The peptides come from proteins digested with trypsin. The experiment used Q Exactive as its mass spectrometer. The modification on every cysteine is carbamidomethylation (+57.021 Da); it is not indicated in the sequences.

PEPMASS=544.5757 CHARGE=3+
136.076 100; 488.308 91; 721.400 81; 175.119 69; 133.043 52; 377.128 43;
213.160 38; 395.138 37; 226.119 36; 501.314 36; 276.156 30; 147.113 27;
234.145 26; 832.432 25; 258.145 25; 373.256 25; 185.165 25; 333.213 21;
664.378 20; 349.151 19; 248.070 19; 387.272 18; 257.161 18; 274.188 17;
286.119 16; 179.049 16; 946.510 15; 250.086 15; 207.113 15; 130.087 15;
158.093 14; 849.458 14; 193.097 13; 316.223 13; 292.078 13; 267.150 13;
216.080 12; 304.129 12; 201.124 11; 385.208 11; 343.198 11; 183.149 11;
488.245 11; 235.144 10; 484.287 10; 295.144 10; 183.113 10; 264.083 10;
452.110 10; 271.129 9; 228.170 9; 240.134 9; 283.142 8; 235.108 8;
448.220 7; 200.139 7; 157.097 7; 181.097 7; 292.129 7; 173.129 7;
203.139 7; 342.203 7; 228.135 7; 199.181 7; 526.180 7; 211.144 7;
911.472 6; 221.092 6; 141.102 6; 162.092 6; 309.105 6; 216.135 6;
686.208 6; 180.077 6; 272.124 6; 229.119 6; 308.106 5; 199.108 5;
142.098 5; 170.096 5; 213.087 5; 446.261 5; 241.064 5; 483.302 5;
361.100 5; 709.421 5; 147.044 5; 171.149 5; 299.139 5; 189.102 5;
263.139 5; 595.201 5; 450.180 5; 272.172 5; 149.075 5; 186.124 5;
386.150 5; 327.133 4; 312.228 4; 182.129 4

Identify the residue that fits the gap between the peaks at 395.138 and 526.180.
The gap comes to 131.042. The residue that fits is methionine (M), residue mass 131.040.

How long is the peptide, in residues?
13 amino acid residues.

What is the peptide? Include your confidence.
FSCMCPQGYQVVR
Reliability: very strong

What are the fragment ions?
y1+ = 175.12 | y2+ = 274.19 | y3+ = 373.26 | y4+ = 501.31 | y5+ = 664.38 | y6+ = 721.40 | y7+ = 849.46 | y8+ = 946.51 | b2+ = 235.11 | b3+ = 395.14 | b4+ = 526.18 | b5+ = 686.21 | y1-NH3+ = 158.09 | y2-NH3+ = 257.16 | y4-H2O+ = 483.30 | y4-NH3+ = 484.29 | y7-NH3+ = 832.43 | b3-H2O+ = 377.13 | a2+ = 207.11 | internal PQG = 283.14 | internal QGY = 349.15 | internal CPQ = 386.15 | internal GYQV = 448.22 | internal CMC = 452.11 | imm C(cam) = 133.04 | imm Y = 136.08

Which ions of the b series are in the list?
b2, b3, b4 and b5.

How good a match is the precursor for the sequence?
m/z (calc) = 544.5758; error = -0.1 ppm.

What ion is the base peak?
Peak m/z 136.076 -> imm Y: the immonium ion of tyrosine.

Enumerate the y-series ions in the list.
y1, y2, y3, y4, y5, y6, y7 and y8.